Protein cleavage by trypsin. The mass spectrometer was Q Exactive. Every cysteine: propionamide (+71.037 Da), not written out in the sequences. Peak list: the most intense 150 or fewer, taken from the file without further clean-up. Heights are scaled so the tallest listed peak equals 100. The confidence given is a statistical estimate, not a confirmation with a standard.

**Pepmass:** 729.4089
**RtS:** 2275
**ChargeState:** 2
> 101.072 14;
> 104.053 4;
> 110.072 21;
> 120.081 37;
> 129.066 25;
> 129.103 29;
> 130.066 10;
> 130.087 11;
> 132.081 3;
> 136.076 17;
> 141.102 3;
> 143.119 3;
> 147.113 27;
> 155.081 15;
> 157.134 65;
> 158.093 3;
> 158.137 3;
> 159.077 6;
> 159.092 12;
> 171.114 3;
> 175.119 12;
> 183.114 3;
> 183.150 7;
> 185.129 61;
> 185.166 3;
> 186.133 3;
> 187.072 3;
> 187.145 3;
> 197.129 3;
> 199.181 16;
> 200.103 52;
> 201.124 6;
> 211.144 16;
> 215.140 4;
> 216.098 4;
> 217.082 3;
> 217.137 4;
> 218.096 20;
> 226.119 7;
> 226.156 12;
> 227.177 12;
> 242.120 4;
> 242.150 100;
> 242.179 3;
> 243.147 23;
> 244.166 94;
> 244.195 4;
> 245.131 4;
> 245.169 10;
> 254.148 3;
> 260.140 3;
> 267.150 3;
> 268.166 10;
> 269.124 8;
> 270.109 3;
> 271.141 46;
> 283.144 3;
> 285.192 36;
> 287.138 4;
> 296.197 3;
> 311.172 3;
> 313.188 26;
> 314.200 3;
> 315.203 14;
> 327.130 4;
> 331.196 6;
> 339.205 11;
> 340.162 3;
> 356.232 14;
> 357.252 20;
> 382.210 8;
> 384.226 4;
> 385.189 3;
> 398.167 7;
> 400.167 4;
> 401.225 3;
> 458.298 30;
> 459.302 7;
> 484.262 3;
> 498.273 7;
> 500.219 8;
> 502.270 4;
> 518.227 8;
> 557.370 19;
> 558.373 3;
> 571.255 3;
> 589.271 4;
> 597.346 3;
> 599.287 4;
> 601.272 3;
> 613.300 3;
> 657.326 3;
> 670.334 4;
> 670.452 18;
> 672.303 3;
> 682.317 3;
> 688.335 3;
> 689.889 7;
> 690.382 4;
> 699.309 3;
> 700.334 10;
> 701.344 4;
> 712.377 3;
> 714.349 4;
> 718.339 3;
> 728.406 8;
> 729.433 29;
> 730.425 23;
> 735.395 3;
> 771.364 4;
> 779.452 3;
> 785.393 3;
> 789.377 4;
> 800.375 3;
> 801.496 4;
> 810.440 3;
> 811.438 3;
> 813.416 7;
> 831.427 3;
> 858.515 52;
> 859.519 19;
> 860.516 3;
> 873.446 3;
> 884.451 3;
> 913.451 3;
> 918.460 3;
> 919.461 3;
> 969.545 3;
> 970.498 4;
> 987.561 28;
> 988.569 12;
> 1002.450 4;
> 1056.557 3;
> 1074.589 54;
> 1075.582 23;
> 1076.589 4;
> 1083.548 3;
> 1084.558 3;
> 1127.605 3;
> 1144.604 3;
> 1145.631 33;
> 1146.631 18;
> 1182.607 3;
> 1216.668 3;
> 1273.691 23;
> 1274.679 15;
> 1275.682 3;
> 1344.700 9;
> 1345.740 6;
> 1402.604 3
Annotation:
- y1 +K, 147.113
- y2 +P, 244.166
- y3 +L, 357.252
- y4 +T, 458.298
- y5 +V, 557.370
- y6 +L, 670.452
- y7 +M, 801.496
- y8 +G, 858.515
- y9 +E, 987.561
- y10 +S, 1074.589
- y11 +A, 1145.631
- y12 +A, 1216.668
- y13 +G, 1273.691
- b2 +IA, 185.129
- b3 +G, 242.150
- b4 +A, 313.188
- b5 +A, 384.226
- b8 +SEG, 657.326
- y1-H2O, 129.103
- y1-NH3, 130.087
- y2-H2O, 226.156
- y9-H2O, 969.545
- y11-H2O, 1127.605
- b12-H2O, 1083.548
- a2, 157.134
- a4, 285.192
- a5, 356.232
- internal-AG-CO, 101.072
- internal-AG, 129.066
- internal-AS, 159.077
- internal-VT-H2O, 183.114
- internal-LP-CO, 183.150
- internal-EG, 187.072
- internal-TL-CO, 187.145
- internal-TL-H2O, 197.129
- internal-AGA, 200.103
- internal-VT, 201.124
- internal-LP, 211.144
- internal-TL, 215.140
- internal-SE, 217.082
- internal-ML-CO, 217.137
- internal-ML, 245.131
- internal-AGAA, 271.141
- internal-GAAS, 287.138
- internal-GMLV, 401.225
- immonium M, 104.053
- a2 13C, 158.137
- b2 13C, 186.133
- y2 13C, 245.169
- y4 13C, 459.302
- y5 13C, 558.373
- y8 13C, 859.519
- y8 13C2, 860.516
- y9 13C, 988.569
- y10 13C, 1075.582
- y10 13C2, 1076.589
- b12-H2O 13C, 1084.558
- y11 13C, 1146.631
Interpretation: IAGAASEGMLVTLPK (confident, 99%)
PTMs: none; Elemental formula: C64H112N16O20S; Error: +5.0 ppm; Matched intensity: 65%; Neutral mass: 1456.803 Da; Peptide ends: one end was not made by the enzyme; Residues the ladder does not order: I1-A2